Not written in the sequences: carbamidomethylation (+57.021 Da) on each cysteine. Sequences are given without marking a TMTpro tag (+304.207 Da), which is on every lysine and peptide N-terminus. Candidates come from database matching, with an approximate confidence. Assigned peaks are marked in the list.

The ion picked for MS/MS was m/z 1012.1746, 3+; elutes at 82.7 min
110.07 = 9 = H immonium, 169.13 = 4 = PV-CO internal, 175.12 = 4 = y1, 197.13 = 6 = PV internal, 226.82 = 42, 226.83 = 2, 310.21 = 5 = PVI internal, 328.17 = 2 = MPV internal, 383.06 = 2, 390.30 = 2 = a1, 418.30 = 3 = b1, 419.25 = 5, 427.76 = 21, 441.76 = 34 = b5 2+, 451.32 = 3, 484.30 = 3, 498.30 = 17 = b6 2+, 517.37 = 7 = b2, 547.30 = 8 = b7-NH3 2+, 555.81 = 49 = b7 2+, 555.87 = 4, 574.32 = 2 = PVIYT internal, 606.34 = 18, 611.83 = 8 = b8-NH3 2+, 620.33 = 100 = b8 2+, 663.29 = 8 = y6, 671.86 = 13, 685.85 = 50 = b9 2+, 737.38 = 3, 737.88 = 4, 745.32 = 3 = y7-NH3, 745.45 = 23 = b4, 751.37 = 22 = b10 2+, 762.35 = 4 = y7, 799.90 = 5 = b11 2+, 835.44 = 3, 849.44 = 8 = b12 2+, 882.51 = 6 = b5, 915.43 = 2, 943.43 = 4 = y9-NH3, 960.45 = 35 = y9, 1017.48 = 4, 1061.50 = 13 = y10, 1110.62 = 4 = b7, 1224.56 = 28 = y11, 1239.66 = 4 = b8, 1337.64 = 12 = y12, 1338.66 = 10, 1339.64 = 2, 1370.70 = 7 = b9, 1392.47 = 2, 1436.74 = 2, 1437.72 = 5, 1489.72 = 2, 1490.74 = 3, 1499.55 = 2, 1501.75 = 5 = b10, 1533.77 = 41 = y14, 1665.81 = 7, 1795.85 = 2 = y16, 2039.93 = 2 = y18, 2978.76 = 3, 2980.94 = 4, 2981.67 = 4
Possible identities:
1) LVNNHLDEMMPVIYTPTVGAACER: 0.99
Modified residues: only the fixed ones
Elemental formula: C125[13C]7H213N33[15N]2O40S3
Monoisotopic mass: 3033.5047 Da
Precursor neutral mass: 3033.502 Da

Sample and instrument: The peptides result from digestion with trypsin. Which instrument? Orbitrap Fusion Lumos.